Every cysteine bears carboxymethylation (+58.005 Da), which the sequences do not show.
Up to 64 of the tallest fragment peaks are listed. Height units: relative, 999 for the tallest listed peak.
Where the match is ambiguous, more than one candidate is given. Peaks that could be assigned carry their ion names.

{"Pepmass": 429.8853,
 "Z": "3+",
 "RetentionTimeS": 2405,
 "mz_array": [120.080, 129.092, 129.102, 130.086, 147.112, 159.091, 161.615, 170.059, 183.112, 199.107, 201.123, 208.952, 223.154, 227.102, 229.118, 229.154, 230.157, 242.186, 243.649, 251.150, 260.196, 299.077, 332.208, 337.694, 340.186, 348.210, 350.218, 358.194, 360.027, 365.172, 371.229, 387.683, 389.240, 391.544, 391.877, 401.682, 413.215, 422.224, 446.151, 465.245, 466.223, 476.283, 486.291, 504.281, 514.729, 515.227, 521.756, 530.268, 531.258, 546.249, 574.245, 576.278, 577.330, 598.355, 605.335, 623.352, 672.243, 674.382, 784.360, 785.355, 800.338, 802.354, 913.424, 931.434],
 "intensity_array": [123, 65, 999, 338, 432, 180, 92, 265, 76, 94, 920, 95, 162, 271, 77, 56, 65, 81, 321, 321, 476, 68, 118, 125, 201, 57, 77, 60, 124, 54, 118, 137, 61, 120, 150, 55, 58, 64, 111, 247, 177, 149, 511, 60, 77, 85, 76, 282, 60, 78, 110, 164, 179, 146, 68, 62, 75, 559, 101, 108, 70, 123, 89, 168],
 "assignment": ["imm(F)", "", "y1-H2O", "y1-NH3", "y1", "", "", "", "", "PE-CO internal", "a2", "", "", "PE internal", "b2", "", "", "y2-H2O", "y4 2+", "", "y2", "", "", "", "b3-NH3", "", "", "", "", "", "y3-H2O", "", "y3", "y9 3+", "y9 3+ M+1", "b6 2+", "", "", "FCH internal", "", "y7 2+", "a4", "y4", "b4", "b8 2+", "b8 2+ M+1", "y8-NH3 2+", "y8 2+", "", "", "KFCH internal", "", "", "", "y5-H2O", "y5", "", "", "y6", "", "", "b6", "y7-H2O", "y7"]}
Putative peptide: DLKFCHPELK (confident)
Formula: C58H90N14O17S | Precursor mass error: +0.9 ppm | Cleavages seen: 9 of 9 | Protein's organism: Homo sapiens | Precursor neutral mass: 1286.634 Da | Order taken from the database: none

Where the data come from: The material is from Homo sapiens. Sample details: strain: adipose-derived mesenchymal stromal cells; material: conditioned medium; treatment: none (resting); extract: proteins retained on 3 kDa filter. Proteins were cut into peptides with trypsin. Instrument of acquisition: Orbitrap Fusion.